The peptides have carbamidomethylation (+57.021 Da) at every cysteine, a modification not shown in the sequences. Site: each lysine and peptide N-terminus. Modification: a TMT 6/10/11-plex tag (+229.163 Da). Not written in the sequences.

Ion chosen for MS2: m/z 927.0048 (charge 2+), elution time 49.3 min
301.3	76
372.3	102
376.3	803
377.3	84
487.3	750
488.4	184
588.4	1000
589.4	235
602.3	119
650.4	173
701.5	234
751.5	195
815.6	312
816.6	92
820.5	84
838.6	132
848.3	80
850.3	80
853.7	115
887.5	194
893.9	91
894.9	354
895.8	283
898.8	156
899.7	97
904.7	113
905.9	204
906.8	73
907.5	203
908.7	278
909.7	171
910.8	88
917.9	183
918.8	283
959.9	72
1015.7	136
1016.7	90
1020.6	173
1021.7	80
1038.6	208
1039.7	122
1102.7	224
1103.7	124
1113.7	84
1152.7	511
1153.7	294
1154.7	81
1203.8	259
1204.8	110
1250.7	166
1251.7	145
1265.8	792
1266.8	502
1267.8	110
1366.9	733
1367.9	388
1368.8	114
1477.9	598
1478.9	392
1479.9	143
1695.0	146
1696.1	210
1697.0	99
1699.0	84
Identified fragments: 376.3 = y1 +K | 588.4 = y3 +PD | 701.5 = y4 +L | 815.6 = y5 +N | 1015.7 = y7 +SL | 1102.7 = y8 +S | 1203.8 = y9 +T | 1366.9 = y10 +Y | 301.3 = b1 +A | 372.3 = b2 +A | 487.3 = b3 +N[Deamidated] | 650.4 = b4 +Y | 751.5 = b5 +T | 838.6 = b6 +S | 1038.6 = b8 +SL | 1152.7 = b9 +N | 1265.8 = b10 +L | 1477.9 = b12 +PD | 820.5 = b6-H2O | 907.5 = b7-H2O | 1020.6 = b8-H2O | 377.3 = y1 isotope | 488.4 = b3 isotope | 589.4 = y3 isotope | 816.6 = y5 isotope | 1016.7 = y7 isotope | 1039.7 = b8 isotope | 1103.7 = y8 isotope | 1153.7 = b9 isotope | 1204.8 = y9 isotope | 1266.8 = b10 isotope | 1367.9 = y10 isotope | 1478.9 = b12 isotope
Top hit: AAN[Deamidated]YTSSLNLPDK (almost certain, 99%)
Chemical formula: C76[13C]8H135N17[15N]2O27; Calculated monoisotopic mass: 1851.9984 Da; Matched intensity: 70%; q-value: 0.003; Observed mass: 1851.995 Da; Residues whose order the peaks leave open: S7-L8, P11-D12

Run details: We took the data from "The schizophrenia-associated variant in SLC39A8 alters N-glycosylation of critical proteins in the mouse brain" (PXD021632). Experimental condition: organism: Mus musculus; material: cerebral cortex; time: adult; extract: N-glycopeptides (HILIC and multi-lectin enrichment, PNGase F deglycosylated); fraction: 8. The proteins underwent trypsin digestion. How were the spectra acquired? On Orbitrap Fusion Lumos, using CID. Fragments were measured at unit resolution, so match them within 0.5 m/z.